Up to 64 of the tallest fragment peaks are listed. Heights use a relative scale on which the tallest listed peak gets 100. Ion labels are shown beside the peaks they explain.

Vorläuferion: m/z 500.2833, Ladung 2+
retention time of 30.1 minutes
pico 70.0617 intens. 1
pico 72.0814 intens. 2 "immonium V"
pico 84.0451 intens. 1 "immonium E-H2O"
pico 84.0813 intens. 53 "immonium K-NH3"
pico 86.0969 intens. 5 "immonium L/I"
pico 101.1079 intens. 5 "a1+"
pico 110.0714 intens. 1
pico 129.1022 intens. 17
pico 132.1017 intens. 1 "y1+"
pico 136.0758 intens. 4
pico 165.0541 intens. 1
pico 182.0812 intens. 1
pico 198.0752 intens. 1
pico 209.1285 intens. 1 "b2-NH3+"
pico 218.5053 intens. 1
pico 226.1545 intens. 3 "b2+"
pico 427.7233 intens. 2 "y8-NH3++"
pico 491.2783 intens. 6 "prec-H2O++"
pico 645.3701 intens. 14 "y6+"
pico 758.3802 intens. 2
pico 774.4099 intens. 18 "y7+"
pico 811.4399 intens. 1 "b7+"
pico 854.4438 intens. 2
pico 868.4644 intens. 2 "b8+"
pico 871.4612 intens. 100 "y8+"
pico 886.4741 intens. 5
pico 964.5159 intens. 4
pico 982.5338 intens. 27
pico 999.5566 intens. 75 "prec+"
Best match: KPESRVNGL [99%]
Modifications: none
Elemental formula: C42H74N14O14
Theoretical neutral mass: 998.5509 Da
Precursor error: +1.2 ppm
Matched intensity: 81%
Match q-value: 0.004
Observed mass: 998.552 Da
Order taken from the database: S4-N7

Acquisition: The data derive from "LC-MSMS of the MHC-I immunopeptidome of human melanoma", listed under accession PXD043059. Organism(s): Homo sapiens. Conditions of this sample: extract: MHC class I immunoprecipitated peptides. No protease was added before measurement. The instrument used was orbitrap.